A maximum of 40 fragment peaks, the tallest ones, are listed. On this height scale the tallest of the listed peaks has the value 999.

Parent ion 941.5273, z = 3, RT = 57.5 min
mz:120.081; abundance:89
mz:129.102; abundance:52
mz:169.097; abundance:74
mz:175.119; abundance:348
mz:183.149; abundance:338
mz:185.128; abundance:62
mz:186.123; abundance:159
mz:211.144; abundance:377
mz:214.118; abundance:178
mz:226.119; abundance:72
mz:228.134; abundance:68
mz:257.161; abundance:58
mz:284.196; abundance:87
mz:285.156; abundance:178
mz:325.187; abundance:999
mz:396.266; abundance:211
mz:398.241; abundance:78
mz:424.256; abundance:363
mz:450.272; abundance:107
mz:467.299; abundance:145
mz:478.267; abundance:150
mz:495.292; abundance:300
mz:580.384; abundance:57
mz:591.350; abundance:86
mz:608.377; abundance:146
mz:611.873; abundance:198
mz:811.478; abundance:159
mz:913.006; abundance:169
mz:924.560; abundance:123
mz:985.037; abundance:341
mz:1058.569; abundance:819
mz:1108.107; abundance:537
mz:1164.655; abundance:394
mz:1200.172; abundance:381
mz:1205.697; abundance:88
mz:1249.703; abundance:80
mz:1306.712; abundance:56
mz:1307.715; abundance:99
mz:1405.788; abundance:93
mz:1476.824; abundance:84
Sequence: PLNVALVFSGPAYAAEAARLGPAVAAAVR (fairly confident)
Theoretical neutral mass: 2821.5603 Da; Precursor error: -0.1 ppm; Share of listed intensity explained: 93%; Backbone bonds with an ion: 12 of 28; Measured neutral mass: 2821.560 Da; Order not shown by the fragments: P1-L2, S9-G10, P11-E16, A17-R19, G21-V28
Fragment matches: 325.187 -> b3, 1058.569 -> y22 2+, 1108.107 -> y23 2+, 1164.655 -> y24 2+, 1200.172 -> y25 2+, 211.144 -> b2, 424.256 -> b4, 175.119 -> y1, 985.037 -> y21 2+, 183.149 -> a2, 495.292 -> b5, 611.873 -> y13 2+, 285.156 -> internal-NVA, 214.118 -> internal-NV, 913.006 -> y19 2+, 186.123 -> internal-NV-CO, 811.478 -> y9, 478.267 -> b5-NH3, 608.377 -> b6, 467.299 -> a5, 924.560 -> y10, 1405.788 -> y15-NH3, 120.081 -> Imm-F, 284.196 -> internal-VAL, 591.350 -> b6-NH3, 1476.824 -> y16-NH3, 1249.703 -> y26 2+, 398.241 -> internal-LNVA, 169.097 -> internal-PA, 226.119 -> internal-GPA, 228.134 -> internal-LN, 185.128 -> internal-AL, 257.161 -> y2-NH3, 580.384 -> a6, 1306.712 -> y27 2+

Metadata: The sample: run type: standard. Which fragmentation method? HCD. The sample consists of synthetic peptides.